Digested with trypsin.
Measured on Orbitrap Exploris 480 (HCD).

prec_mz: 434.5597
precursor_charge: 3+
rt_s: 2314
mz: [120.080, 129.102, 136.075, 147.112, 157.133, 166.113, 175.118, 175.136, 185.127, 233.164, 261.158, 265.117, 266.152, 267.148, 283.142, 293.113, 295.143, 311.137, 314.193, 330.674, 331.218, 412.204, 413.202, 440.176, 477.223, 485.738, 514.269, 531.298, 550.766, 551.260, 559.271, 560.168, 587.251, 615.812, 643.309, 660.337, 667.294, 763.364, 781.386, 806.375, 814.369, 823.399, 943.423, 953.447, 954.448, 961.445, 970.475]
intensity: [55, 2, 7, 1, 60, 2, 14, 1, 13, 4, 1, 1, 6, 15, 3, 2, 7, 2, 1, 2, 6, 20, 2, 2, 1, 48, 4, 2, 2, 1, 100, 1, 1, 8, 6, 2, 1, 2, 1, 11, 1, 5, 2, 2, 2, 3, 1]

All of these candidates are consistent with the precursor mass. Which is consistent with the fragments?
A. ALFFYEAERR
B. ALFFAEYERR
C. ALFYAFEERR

ALFFYEAERR (A). Matching the b and y ions to the spectrum gives 14 for A, 10 for B and 8 for C.

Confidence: high, 99%
What each peak is:
ion	m/z
y8^2+	559.271
a2	157.133
F immonium	120.080
y7^2+	485.738
y6^2+	412.204
internal FF-CO	267.148
y1	175.118
b2	185.127
y6-NH3	806.375
y9^2+	615.812
internal FF	295.143
Y immonium	136.075
y2	331.218
y5-NH3	643.309
y4^2+	266.152
y6	823.399
y4-NH3	514.269
internal LF-CO	233.164
internal FY-CO	283.142
y5	660.337
y4	531.298
internal FY	311.137
y5^2+	330.674
y2^2+	166.113
internal YE	293.113
internal FYE	440.176
y7-NH3^2+	477.223
y7	970.475
internal LF	261.158
internal YE-CO	265.117
y2-NH3	314.193